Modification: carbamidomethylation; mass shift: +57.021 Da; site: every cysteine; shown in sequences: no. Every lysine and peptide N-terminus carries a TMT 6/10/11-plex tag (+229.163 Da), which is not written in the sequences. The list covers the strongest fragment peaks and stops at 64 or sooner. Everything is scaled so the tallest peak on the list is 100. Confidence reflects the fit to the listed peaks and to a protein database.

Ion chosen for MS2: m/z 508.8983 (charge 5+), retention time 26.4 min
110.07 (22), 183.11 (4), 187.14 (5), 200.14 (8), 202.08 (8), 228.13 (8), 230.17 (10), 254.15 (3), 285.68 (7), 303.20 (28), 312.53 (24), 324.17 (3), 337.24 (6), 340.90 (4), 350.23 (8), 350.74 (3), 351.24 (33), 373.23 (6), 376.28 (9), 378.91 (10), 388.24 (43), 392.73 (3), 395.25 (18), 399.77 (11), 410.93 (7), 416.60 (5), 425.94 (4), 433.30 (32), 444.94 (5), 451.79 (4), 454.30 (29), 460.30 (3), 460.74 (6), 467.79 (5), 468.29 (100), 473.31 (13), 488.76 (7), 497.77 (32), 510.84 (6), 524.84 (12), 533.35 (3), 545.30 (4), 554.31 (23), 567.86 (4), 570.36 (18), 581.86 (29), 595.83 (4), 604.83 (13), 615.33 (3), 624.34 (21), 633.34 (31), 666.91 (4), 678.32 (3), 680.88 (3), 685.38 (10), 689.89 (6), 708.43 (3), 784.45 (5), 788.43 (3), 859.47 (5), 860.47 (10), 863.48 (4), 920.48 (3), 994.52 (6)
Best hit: NKPHLNIGTIGH[+15.9949]VDHGK
Confidence in the match: 75%
Measured neutral mass: 2539.455 Da
Peak assignments: b4 2+ 468.29, b6 3+ 388.24, b2 2+ 351.24, y7 2+ 497.77, y2 433.30, y10 2+ 633.34, b6 2+ 581.86, b4 3+ 312.53, y8 2+ 554.31, imm(H) 110.07, y10-H2O 2+ 624.34, y3 570.36, y9 2+ 604.83, b5 2+ 524.84, b3 2+ 399.77, whole tag 230.17, y4 685.38, y1 376.28, internal LN 228.13, internal LN-CO 200.14, b5 3+ 350.23, y7-H2O 2+ 488.76, y3 2+ 285.68, y11 2+ 689.89, y6-NH3 2+ 460.74, y7 994.52, b8 3+ 444.94, y5 784.45, y8-H2O 2+ 545.30, b7 3+ 425.94, y9-H2O 2+ 595.83, b8 2+ 666.91, y5 2+ 392.73, y6-NH3 920.48, internal IGH[+15.9949] 324.17, b9-H2O 2+ 708.43, y11-H2O 2+ 680.88

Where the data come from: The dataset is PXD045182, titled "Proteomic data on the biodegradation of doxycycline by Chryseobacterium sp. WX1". Sample origin: Chryseobacterium sp. P567. Sample conditions: strain: WX1; material: cells; time: 24 h; medium: doxycycline degradation medium. Digested with trypsin. The instrument was Orbitrap Exploris 480, and the fragmentation method was HCD.